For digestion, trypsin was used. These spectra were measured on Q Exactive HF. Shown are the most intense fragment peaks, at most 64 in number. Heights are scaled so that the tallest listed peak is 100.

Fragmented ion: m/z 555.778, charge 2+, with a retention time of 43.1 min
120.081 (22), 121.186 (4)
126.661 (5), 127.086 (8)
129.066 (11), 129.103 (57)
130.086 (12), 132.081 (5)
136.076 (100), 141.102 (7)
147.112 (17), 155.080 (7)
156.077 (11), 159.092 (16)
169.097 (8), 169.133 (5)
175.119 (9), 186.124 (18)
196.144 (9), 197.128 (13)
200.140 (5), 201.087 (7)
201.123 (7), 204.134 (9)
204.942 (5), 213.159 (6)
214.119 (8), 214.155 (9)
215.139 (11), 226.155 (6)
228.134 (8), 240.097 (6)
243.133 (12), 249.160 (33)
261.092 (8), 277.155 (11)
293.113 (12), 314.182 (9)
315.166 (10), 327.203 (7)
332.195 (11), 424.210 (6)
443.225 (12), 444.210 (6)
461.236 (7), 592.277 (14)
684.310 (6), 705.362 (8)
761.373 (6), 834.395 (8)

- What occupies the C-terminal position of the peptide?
  The residue is lysine (K).

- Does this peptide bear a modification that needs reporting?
  Negative.

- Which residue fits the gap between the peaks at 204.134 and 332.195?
  Spacing 128.061 -> glutamine (Q), residue mass 128.059.

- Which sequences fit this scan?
  IYELMEQGK
Posterior probability: 99%

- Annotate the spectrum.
  * 136.076 = imm. Y
* 129.103 = y1-H2O
* 249.160 = a2
* 186.124 = y2-H2O
* 147.112 = y1
* 592.277 = y5
* 130.086 = y1-NH3
* 243.133 = internal EL
* 293.113 = internal YE
* 443.225 = y4-H2O
* 332.195 = y3
* 277.155 = b2
* 215.139 = internal EL-CO
* 315.166 = y3-NH3
* 314.182 = y3-H2O
* 204.134 = y2
* 705.362 = y6
* 261.092 = internal ME
* 834.395 = y7
* 461.236 = y4
* 444.210 = y4-NH3

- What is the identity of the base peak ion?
  Ion imm. Y is the peak at m/z 136.076: the immonium ion of tyrosine.

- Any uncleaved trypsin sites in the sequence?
  Missed sites: 0.